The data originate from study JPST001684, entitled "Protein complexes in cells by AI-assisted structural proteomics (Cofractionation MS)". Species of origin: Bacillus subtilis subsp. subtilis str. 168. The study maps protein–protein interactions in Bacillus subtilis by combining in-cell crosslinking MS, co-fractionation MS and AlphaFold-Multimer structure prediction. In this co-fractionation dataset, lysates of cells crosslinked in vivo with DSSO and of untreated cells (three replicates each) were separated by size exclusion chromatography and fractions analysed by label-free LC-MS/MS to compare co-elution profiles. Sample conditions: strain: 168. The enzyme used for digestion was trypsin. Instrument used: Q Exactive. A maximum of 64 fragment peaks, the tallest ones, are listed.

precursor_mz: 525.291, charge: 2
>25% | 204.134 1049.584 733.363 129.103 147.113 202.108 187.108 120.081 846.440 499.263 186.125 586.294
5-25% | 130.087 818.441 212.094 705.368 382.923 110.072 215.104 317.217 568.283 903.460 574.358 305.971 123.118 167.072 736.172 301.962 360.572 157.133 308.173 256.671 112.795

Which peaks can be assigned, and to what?
120.081 -> immonium F, 129.103 -> y1-H2O, 130.087 -> y1-NH3, 147.113 -> y1, 186.125 -> y2-H2O, 187.108 -> y2-NH3, 204.134 -> y2, 317.217 -> y3, 499.263 -> b4, 568.283 -> b5-H2O, 586.294 -> b5, 705.368 -> a6, 733.363 -> b6, 846.440 -> b7, 903.460 -> b8

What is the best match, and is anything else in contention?
RVQDSFIGK
Match probability: 99%

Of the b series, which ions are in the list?
b4, b5, b6, b7 and b8.